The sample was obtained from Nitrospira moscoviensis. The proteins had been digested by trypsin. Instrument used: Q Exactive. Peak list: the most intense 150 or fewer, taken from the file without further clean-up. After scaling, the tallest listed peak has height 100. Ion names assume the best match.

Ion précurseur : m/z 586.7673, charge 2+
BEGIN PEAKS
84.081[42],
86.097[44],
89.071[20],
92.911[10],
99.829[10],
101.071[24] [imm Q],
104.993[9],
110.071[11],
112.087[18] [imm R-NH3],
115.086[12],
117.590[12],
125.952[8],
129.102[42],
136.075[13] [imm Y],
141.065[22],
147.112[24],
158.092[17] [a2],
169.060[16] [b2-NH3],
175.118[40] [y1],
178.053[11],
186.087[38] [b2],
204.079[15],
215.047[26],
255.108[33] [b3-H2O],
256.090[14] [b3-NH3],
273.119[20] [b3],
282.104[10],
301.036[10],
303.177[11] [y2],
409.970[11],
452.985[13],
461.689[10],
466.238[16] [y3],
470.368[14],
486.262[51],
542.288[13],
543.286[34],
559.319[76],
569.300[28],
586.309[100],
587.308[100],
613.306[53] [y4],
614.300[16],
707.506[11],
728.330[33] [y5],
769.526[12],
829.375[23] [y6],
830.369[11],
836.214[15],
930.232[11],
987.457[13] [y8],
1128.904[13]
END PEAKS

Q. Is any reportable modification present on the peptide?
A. Yes, as follows: deamidation on N6.

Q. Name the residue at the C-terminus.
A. R, arginine.

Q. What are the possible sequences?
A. ANSATN(+0.98)FYQR
Estimated confidence: firm
Other possibilities: none

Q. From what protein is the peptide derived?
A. Putative helicase (NITMOv2_3787, A0A0K2GGT4), residues 84 to 93.

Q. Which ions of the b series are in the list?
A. b2 and b3.

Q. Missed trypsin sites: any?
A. No, none.

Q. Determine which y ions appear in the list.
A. y1, y2, y3, y4, y5, y6 and y8.